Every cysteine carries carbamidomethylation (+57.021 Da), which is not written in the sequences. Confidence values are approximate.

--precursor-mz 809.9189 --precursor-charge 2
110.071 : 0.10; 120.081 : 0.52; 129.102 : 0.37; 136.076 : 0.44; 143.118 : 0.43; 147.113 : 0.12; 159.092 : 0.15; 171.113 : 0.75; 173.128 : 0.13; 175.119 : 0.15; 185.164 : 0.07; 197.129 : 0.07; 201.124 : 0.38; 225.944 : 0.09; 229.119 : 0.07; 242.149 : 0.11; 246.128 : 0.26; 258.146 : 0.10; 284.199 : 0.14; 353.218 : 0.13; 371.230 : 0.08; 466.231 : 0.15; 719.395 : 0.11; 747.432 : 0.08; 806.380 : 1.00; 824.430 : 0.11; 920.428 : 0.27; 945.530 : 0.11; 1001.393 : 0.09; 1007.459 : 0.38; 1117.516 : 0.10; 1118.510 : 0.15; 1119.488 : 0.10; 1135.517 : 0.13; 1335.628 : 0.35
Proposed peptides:
- AVLSLQSNPGWGFDK: high, 99%
Modifications: none | Molecular formula: C74H111N19O22 | Theoretical neutral mass: 1617.8151 Da | Share of listed intensity explained: 73% | Bonds covered: 9 of 14 | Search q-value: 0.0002 | Protein: Hydroxyproline-rich glycoprotein family protein (A0A3Q7EMQ3) | Position in protein: 398-412 | Stretches of unproven order: A1-V2, P9-W11, G12-D14
Peaks accounted for:
120.081 → imm. F
129.102 → y1-H2O
143.118 → a2
147.113 → y1
159.092 → imm. W
171.113 → b2
173.128 → internal-LS-CO
201.124 → internal-LS
242.149 → internal-LQ
284.199 → b3
353.218 → b4-H2O
371.230 → b4
466.231 → y4
806.380 → y7
920.428 → y8
1007.459 → y9
1117.516 → y10-H2O
1135.517 → y10
1335.628 → y12

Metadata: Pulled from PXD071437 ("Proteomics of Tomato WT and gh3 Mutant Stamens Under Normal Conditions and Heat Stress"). The sample originates from Solanum lycopersicum. Enzyme: trypsin. Measured on Q Exactive.